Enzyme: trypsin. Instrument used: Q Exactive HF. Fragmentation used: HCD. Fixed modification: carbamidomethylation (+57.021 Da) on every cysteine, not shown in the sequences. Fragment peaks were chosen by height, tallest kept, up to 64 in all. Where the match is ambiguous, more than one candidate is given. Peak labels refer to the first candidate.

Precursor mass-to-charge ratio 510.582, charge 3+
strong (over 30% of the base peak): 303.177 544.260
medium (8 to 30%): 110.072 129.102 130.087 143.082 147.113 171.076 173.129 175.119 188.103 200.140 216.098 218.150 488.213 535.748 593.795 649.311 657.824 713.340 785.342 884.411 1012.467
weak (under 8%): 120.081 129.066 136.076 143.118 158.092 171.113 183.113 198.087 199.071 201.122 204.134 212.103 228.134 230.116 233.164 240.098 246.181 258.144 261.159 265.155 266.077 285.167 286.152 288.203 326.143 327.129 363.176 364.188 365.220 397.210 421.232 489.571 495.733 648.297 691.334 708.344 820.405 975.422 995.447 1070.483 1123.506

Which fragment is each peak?
y1 175.12; y2 303.18; y5 648.30; y8^2+ 495.73; y9^2+ 544.26; y10^2+ 593.80; y11^2+ 657.82; y12^2+ 708.34; b2 216.10; y1-NH3 158.09; y2-H2O 285.17; y2-NH3 286.15; y9-NH3 1070.48; y9-NH3^2+ 535.75; y11-NH3^2+ 649.31; b2-H2O 198.09; b2-NH3 199.07; b3-H2O 326.14; b3-NH3 327.13; a2 188.10; int(QV-CO) 200.14; int(QV) 228.13

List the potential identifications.
NTQVPARDTEDQR
ID confidence: 99%

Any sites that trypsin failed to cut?
1; cleavage was missed after R7.